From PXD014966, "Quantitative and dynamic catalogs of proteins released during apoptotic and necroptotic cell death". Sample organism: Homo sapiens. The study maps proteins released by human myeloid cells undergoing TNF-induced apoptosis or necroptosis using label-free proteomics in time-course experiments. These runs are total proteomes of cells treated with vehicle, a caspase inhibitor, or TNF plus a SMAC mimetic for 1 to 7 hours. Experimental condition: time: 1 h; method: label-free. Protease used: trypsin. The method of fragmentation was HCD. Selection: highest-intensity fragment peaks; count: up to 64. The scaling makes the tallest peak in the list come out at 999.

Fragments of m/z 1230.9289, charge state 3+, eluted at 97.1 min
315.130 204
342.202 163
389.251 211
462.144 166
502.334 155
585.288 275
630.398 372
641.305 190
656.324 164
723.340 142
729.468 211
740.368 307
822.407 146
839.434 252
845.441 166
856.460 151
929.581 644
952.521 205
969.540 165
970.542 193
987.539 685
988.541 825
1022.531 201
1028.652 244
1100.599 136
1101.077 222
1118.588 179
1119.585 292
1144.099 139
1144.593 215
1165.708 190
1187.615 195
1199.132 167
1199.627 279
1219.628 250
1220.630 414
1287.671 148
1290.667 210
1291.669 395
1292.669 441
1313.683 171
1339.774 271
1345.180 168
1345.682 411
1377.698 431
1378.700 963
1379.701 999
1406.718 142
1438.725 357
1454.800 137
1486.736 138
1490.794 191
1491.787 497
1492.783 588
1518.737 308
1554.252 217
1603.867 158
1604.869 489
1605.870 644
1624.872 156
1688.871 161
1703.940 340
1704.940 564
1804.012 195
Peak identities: y3 at 389.251, y4 at 502.334, y5 at 630.398, y6 at 729.468, y8 at 929.581, y9 at 1028.652, y10 at 1165.708, y12 at 1339.774, y13 at 1454.800, y15 at 1688.871, y18++ at 1022.531, y21++ at 1144.099, y22++ at 1187.615, y24++ at 1287.671, y25++ at 1345.180, b3 at 342.202, b5 at 585.288, b6 at 656.324, y15-CH4SO at 1624.872, int. NEA at 315.130, int. C[Carbamidomethyl]WD at 462.144, y21++ isotope at 1144.593, y25++ isotope at 1345.682
Candidates:
- DLINEAC[Carbamidomethyl]WDISSSGVNLQSM[Oxidation]DSSHVSLVQLTLR, probability 99%
Modifications: carbamidomethylation on C7 and oxidation on M20
From protein: Proliferating cell nuclear antigen (PCNA, P12004)
Location: 21-53
Organism: Homo sapiens
Observed mass: 3689.765 Da
Order not shown by the fragments: D1-I3, N4-E5, C7-W8, I10-S11, S13-V15, N16-Q18, S19-M20, S26-L27, T31-R33